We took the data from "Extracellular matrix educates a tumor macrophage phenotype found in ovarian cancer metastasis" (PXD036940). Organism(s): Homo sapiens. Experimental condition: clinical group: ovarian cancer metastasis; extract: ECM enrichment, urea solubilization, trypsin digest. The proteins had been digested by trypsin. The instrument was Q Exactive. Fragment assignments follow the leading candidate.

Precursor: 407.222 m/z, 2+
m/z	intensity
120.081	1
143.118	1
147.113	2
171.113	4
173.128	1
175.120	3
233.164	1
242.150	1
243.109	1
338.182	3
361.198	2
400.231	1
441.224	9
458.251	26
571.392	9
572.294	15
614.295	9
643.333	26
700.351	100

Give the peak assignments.
y1 +R at 175.12 | y2 +W at 361.20 | y3 +P at 458.25 | y4 +N at 572.29 | y5 +A at 643.33 | y6 +G at 700.35 | b2 +LG at 171.11 | b3 +A at 242.15 | y3-NH3 at 441.22 | b4-H2O at 338.18 | a2 at 143.12 | int(GAN) at 243.11

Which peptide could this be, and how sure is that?
LGANPWR
Probability correct: 0.99

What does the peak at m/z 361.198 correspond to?
The peak at m/z 361.198 comes from y2, that is, the last 2 residues (WR), charge 1+.

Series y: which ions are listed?
y1, y2, y3, y4, y5 and y6.

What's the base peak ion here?
m/z 700.351, ion y6, the last 6 residues (GANPWR), charge 1+.

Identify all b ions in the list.
b2 and b3.